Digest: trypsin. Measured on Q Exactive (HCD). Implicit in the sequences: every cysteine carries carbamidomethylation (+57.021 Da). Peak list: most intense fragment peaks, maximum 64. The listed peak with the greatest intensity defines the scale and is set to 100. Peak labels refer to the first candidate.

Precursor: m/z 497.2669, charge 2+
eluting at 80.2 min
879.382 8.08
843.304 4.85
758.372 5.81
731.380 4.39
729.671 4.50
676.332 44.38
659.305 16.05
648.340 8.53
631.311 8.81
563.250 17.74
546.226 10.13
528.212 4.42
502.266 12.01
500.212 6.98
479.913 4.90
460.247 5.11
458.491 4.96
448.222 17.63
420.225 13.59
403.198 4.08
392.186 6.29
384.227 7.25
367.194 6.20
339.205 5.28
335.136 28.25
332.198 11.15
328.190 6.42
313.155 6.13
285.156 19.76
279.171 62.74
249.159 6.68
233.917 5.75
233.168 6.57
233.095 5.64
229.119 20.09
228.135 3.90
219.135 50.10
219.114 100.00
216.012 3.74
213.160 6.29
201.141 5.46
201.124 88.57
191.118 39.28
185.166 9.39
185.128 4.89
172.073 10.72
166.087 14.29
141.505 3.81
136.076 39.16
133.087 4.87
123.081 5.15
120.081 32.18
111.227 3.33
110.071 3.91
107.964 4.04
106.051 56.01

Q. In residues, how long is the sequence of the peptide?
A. Residues: 9.

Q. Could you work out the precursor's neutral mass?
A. 992.519 Da, the result of (m/z minus 1.00728) times 2.

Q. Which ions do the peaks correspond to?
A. 106.051: y1 | 219.135: y2 | 229.119: b2 | 392.186: b3 | 563.250: b5 | 676.332: b6 | 546.226: b5-17 | 659.305: b6-17 | 758.372: b7-17 | 201.124: a2 | 648.340: a6 | 285.156: internal GNI | 335.136: internal YGN | 384.227: internal GNIV | 448.222: internal LYGN | 136.076: immonium Y

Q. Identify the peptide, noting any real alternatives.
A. DLYGNIVLS
Match probability: 0.99